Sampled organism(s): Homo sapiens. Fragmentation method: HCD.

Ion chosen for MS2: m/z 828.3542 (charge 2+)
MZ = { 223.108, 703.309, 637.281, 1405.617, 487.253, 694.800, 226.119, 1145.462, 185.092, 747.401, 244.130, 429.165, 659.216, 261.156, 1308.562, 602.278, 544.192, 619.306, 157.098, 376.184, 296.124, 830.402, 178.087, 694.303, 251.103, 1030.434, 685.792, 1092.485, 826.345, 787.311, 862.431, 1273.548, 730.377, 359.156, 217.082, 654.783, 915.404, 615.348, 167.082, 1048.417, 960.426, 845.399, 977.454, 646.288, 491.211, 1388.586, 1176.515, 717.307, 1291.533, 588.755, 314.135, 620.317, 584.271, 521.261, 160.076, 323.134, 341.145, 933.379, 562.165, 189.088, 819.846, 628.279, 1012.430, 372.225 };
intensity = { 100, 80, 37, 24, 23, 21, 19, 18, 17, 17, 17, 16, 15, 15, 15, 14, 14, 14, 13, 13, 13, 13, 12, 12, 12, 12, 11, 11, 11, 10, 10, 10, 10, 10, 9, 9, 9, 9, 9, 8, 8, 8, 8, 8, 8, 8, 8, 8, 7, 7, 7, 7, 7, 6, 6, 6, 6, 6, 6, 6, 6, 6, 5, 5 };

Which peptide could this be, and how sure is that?
1. SYPSEDDDKKDDKN [99%]

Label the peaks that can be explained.
y2 at 261.156; y3 at 376.184; y4 at 491.211; y5 at 619.306; y6 at 747.401; y7 at 862.431; y8 at 977.454; y9 at 1092.485; y11 at 1308.562; y11(2+) at 654.783; y12 at 1405.617; y12(2+) at 703.309; b2 at 251.103; y2-17 at 244.130; y3-17 at 359.156; y5-17 at 602.278; y6-17 at 730.377; y7-17 at 845.399; y8-17 at 960.426; y11-17 at 1291.533; y12-17 at 1388.586; y12-18(2+) at 694.303; y12-17(2+) at 694.800; a2 at 223.108; prec-17(2+) at 819.846; internal PS-28 at 157.098; internal PS-18 at 167.082; internal PS at 185.092; internal SE-28 at 189.088; internal SE at 217.082; internal PSE-18 at 296.124; internal PSE at 314.135; internal DKK at 372.225; internal PSED at 429.165; internal DDKK at 487.253; internal PSEDD at 544.192; internal PSEDDD at 659.216